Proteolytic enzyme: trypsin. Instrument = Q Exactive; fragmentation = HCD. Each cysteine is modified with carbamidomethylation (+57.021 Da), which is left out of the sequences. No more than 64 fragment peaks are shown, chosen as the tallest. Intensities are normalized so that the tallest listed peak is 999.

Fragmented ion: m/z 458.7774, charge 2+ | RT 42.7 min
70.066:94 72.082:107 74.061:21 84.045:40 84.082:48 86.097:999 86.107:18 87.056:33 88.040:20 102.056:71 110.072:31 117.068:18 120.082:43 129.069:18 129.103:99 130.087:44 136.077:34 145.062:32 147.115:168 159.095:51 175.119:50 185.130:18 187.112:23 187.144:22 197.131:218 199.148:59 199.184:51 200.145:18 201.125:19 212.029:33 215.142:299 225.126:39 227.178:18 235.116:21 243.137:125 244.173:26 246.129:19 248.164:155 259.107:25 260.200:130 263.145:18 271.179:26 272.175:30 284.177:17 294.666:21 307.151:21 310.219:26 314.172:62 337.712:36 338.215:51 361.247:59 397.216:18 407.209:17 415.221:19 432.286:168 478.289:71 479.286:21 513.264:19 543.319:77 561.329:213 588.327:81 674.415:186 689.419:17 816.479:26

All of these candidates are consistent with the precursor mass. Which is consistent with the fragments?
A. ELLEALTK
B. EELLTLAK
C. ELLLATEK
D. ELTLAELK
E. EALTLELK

Answer A: ELLEALTK.

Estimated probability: 99%
What each peak is:
- 147.115: y1 +K
- 248.164: y2 +T
- 361.247: y3 +L
- 432.286: y4 +A
- 561.329: y5 +E
- 674.415: y6 +L
- 337.712: y6++
- 243.137: b2 +EL
- 129.103: y1-H2O
- 130.087: y1-NH3
- 543.319: y5-H2O
- 225.126: b2-H2O
- 338.215: b3-H2O
- 102.056: a1
- 215.142: a2
- 185.130: AL internal
- 199.184: LL-CO internal
- 227.178: LL internal
- 314.172: LEA internal
- 415.221: EALT internal
- 74.061: imm T
- 84.045: imm E-H2O
- 84.082: imm K-NH3
- 86.097: imm L/I